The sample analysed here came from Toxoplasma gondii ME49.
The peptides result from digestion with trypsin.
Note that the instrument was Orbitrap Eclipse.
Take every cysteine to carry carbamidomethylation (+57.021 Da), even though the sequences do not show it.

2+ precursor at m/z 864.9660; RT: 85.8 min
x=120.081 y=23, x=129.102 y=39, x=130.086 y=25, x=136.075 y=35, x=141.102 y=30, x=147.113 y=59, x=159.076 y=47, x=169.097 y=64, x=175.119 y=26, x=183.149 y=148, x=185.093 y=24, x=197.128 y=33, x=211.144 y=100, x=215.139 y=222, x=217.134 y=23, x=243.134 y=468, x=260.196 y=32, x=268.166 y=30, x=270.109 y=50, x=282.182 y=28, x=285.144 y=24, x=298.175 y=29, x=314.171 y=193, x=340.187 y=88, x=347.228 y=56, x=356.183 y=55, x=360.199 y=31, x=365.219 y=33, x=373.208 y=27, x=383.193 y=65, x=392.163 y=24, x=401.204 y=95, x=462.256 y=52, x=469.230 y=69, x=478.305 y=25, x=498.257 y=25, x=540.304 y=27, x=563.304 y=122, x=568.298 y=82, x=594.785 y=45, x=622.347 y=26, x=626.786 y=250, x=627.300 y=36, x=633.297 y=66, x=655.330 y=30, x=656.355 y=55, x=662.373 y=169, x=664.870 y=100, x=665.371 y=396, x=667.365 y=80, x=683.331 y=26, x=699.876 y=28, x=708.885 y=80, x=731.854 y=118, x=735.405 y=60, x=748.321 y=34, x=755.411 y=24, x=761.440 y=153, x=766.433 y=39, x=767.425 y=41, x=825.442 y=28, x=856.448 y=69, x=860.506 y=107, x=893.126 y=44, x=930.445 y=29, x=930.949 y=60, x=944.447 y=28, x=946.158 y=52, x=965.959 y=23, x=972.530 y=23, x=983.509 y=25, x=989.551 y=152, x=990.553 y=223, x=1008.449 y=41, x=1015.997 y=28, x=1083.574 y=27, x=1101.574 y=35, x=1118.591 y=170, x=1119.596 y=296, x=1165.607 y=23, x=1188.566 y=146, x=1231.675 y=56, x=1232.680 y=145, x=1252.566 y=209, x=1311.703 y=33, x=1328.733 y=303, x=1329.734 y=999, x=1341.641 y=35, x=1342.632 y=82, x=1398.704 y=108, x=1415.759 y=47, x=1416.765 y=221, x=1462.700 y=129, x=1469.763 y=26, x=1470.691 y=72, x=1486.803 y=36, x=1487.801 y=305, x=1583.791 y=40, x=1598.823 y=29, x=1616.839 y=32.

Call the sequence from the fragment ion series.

A neutral mass of 1727.917 Da follows from the precursor at m/z 864.9660 with charge 2+.

y ions read from the C-terminal end; the starting point is water plus a proton (19.018):
y1 147.113: +128.095 = K
y2 260.196: +113.083 = L/I
y3 347.228: +87.032 = S
y4 462.256: +115.028 = D
y5 563.304: +101.048 = T
y6 662.373: +99.069 = V
y7 761.440: +99.067 = V
y8 860.506: +99.066 = V
y9 989.551: +129.045 = E
y10 1118.591: +129.040 = E
y11 1231.675: +113.084 = L/I
y12 1328.733: +97.058 = P
y13 1415.759: +87.026 = S
y14 1486.803: +71.044 = A
From the end of the y ladder to the whole peptide (MH+): 242.12 = a gap consistent with E + L/I, or K + N

From a start of one proton (1.007), the b ions read from the N-terminal end:
b2 243.134: +242.127 = a gap consistent with E + L/I, or K + N
b3 314.171: +71.037 = A
b4 401.204: +87.033 = S
b5 498.257: +97.053 = P

That gives (242.127 Da)ASPLEEVVVTDSLK; these steps do not settle the rest. Read L as L or I.

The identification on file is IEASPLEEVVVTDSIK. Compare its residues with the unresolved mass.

The gap of 242.127 is IE, calculated 242.127.
Calculated mass 1727.919 Da; observed 1727.917 Da.

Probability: 99%
Peak identities: {"y1-H2O": 129.102, "y1-NH3": 130.086, "y1": 147.113, "a2": 215.139, "b2": 243.134, "y2": 260.196, "internal SPL": 298.175, "b3": 314.171, "internal PLE": 340.187, "y3": 347.228, "a4": 373.208, "b4-H2O": 383.193, "b4": 401.204, "y4": 462.256, "internal PLEE": 469.230, "b5": 498.257, "y5": 563.304, "internal PLEEV": 568.298, "y12-NH3++": 656.355, "y6": 662.373, "y12++": 664.870, "internal PLEEVV": 667.365, "y13-NH3++": 699.876, "y7": 761.440, "prec-NH3++": 856.448, "y8": 860.506, "y9-NH3": 972.530, "y9": 989.551, "y10-NH3": 1101.574, "y10": 1118.591, "y11": 1231.675, "y12-NH3": 1311.703, "y12": 1328.733, "y13": 1415.759, "y14": 1486.803, "y15-NH3": 1598.823}